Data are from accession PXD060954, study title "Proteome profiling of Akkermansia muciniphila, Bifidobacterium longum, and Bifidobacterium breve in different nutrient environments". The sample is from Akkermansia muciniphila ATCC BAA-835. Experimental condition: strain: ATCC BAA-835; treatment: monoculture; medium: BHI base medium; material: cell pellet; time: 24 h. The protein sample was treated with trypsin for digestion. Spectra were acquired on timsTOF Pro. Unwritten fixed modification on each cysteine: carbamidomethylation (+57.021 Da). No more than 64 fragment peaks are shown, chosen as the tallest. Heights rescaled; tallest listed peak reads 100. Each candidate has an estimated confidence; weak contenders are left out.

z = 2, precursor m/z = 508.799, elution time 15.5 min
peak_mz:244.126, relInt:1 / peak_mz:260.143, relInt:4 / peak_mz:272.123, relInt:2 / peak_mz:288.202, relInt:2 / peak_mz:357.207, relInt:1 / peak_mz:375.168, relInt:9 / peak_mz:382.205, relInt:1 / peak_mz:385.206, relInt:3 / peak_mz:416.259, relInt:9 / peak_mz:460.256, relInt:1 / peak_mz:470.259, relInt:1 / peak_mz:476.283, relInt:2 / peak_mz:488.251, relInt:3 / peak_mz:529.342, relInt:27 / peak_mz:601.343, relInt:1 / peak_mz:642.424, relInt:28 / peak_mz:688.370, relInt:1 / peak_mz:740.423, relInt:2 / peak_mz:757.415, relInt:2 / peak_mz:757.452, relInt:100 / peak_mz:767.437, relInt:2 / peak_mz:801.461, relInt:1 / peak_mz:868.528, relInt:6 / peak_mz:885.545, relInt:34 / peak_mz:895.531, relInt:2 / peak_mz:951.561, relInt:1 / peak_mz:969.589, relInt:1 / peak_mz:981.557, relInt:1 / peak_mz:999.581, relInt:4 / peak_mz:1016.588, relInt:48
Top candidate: MKDILQLR (99%)
Chemical formula: C44H81N13O12S; Monoisotopic mass: 1015.5848 Da
Fragment matches: {"int. KD": 244.13, "b2": 260.14, "y2": 288.20, "b3": 375.17, "y3": 416.26, "a4": 460.26, "int. DILQ": 470.26, "b4": 488.25, "y4": 529.34, "b5": 601.34, "y5": 642.42, "y6-NH3": 740.42, "y6": 757.45, "y7-NH3": 868.53, "y7": 885.55, "prec": 1016.59}